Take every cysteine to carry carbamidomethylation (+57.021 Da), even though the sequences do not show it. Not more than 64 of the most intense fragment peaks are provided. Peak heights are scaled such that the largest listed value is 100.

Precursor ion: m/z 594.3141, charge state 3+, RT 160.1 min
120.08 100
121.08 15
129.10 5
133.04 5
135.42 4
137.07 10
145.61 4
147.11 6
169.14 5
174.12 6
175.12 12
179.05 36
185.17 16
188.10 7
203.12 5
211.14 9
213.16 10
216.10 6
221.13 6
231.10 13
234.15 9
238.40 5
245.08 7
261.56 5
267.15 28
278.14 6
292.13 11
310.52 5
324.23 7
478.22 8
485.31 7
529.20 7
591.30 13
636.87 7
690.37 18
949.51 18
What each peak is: Imm-F = 120.08; y1-H2O = 129.10; y1 = 147.11; a2 = 185.17; b2 = 213.16; y4-NH3 2+ = 231.10; y2 = 234.15; internal-DE = 245.08; y4 = 478.22; y5 = 591.30; y6 = 690.37
Candidate: IVVSSTFDEIVLDESK
ID confidence: 90%
Chemical formula: C79H129N17O29; Theoretical neutral mass: 1779.9142 Da; Precursor error: +3.5 ppm; Matched intensity: 46%; Cleavages seen: 6 of 15; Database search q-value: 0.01; Protein: Protein disulfide-isomerase (LOC112275022, A0A2K1IN50); Location: 407-422; Organism: Physcomitrium patens

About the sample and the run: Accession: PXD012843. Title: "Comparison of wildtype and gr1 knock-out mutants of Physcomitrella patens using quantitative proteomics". The sample was prepared from Physcomitrium patens. Sample conditions: material: protonema; treatment: high light; time: 1 h; mixed genotypes: wild type background (plastid roGFP2 sensor line) and gr1 knockout. Cleavage enzyme: trypsin. Instrument used: Q Exactive. Fragmentation used: HCD.